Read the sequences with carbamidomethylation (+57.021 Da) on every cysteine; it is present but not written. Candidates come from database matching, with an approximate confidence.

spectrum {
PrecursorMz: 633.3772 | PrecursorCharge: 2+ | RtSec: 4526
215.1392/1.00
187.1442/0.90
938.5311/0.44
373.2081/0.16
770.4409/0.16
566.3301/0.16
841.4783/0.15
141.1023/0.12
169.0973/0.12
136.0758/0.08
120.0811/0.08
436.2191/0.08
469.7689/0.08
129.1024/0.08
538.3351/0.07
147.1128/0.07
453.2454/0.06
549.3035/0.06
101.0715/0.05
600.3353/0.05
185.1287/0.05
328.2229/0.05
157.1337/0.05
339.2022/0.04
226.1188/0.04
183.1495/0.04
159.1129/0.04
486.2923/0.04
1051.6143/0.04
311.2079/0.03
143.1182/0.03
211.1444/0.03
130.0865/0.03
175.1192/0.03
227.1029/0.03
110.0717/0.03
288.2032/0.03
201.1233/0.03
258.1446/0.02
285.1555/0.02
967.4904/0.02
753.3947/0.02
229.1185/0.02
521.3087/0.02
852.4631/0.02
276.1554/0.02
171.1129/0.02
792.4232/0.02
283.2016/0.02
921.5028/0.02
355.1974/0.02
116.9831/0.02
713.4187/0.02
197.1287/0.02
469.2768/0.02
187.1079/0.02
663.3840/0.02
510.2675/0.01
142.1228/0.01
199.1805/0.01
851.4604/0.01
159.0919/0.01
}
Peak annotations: 147.1128 -> y_1, 276.1554 -> y_2, 373.2081 -> y_3, 486.2923 -> y_4, 600.3353 -> y_5, 713.4187 -> y_6, 770.4409 -> y_7, 841.4783 -> y_8, 938.5311 -> y_9, 469.7689 -> y_9^2, 1051.6143 -> y_10, 215.1392 -> b_2, 328.2229 -> b_3, 129.1024 -> y_1-18, 130.0865 -> y_1-17, 258.1446 -> y_2-18, 355.1974 -> y_3-18, 921.5028 -> y_9-17, 197.1287 -> b_2-18, 187.1442 -> a_2, 141.1023 -> internal-PA-28, 143.1182 -> internal-GL-28, 169.0973 -> internal-PA, 171.1129 -> internal-GL, 183.1495 -> internal-LP-28, 211.1444 -> internal-LP, 226.1188 -> internal-PAG, 227.1029 -> internal-PE, 285.1555 -> internal-GLN, 339.2022 -> internal-LPAG, 453.2454 -> internal-PAGLN, 566.3301 -> internal-PAGLNL
Matches:
1) TLLPAGLNLPEK - confident, 99%
Modified residues: none | Monoisotopic mass: 1264.7391 Da | Bond coverage: 10 of 11 | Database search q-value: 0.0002 | Residues the ladder does not order: T1-L2

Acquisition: Enzyme: trypsin. The mass spectrometer used for acquisition was Q Exactive.